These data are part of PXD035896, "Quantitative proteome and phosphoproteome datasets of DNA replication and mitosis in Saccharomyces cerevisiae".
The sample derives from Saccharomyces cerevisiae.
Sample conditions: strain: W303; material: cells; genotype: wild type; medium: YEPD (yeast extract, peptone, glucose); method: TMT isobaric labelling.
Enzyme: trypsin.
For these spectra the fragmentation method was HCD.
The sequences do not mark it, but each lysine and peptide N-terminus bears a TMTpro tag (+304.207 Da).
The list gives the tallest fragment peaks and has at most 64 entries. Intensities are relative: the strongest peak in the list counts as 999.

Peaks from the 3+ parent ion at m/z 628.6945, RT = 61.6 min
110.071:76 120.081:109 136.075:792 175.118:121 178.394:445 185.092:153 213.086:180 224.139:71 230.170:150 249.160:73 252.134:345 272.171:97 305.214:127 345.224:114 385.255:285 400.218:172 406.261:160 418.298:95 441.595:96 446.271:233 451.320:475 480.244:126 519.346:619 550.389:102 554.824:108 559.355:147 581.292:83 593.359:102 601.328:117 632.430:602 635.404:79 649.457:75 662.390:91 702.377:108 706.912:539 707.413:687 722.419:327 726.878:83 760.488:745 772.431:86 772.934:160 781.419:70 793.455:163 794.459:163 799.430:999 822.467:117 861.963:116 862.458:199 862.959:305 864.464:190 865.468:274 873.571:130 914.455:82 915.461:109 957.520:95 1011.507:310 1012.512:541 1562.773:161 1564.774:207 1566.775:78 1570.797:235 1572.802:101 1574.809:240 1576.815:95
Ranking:
#1 TLLQLPDPTTDLPR (0.99)
Mods: only the fixed ones
Molecular formula: C78[13C]7H143N19[15N]2O26
Theoretical neutral mass: 1883.0689 Da
Precursor mass error: -3.8 ppm
Bond coverage: 12 of 13
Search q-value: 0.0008
Protein match: Regulator of ribosome biosynthesis (RRS1, Q08746)
Location: 88-101
Neutral mass: 1883.062 Da
Cleavage: one end was not made by the enzyme
Residues whose order the peaks leave open: T10-D11
Peak annotations:
m/z 175.12: y1
m/z 272.17: y2
m/z 385.26: y3
m/z 601.33: y5
m/z 702.38: y6
m/z 799.43: y7
m/z 400.22: y7^2+
m/z 914.46: y8
m/z 1011.51: y9
m/z 406.26: b1
m/z 519.35: b2
m/z 632.43: b3
m/z 760.49: b4
m/z 873.57: b5
m/z 781.42: y7-H2O
m/z 305.21: intact tag